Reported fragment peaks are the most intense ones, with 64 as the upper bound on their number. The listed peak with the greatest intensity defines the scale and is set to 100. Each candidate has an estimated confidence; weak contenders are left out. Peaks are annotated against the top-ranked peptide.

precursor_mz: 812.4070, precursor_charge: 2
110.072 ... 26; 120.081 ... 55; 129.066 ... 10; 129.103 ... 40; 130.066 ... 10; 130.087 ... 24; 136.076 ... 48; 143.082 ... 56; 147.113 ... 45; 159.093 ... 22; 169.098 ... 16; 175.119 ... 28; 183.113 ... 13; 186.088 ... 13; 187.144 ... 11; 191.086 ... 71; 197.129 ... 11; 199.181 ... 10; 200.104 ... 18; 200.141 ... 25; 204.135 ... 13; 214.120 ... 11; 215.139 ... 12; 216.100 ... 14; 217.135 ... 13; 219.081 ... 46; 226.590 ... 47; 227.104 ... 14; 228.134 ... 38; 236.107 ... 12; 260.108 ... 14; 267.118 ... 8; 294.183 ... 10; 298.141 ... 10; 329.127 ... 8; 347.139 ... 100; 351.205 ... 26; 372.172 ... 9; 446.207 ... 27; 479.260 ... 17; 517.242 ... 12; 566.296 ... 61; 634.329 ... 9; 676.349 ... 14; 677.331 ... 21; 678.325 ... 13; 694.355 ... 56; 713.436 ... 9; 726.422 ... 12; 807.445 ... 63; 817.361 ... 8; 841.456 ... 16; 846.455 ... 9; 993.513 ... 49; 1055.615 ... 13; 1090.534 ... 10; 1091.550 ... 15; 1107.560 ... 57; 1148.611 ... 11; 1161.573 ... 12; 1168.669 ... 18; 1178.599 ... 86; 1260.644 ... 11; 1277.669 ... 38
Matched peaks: 120.081 is immonium F, 129.103 is y1-H2O, 130.087 is y1-NH3, 147.113 is y1, 159.093 is immonium W, 186.088 is internal AN, 191.086 is a2, 200.141 is internal QV-CO, 216.100 is internal QS, 219.081 is b2, 228.134 is internal QV, 260.108 is internal MQ, 294.183 is y2, 329.127 is b3-H2O, 347.139 is b3, 351.205 is y3, 446.207 is b4, 479.260 is y4, 517.242 is b5, 566.296 is y5, 676.349 is y6-H2O, 677.331 is y6-NH3, 694.355 is y6, 807.445 is y7, 817.361 is b7, 993.513 is y8, 1090.534 is y9-NH3, 1107.560 is y9, 1161.573 is y10-NH3, 1178.599 is y10, 1260.644 is y11-NH3, 1277.669 is y11
ID: SMQVANWLQSQGFK
Assignment confidence: confident
Lower-ranked matches: none
PTMs: none; Theoretical neutral mass: 1622.7875 Da; Precursor mass error: +7.3 ppm; Explained intensity: 67%; Backbone bonds with an ion: 12 of 13; Measured neutral mass: 1622.799 Da

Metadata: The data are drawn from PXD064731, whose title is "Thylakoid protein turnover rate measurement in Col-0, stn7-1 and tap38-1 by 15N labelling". organism=Arabidopsis thaliana. Recorded for this sample: strain: Col-0; genotype: wild type; treatment: 15N metabolic labelling. Enzyme used for proteolysis: trypsin. Peptides were fragmented with HCD and the spectra were recorded on Orbitrap Exploris 240.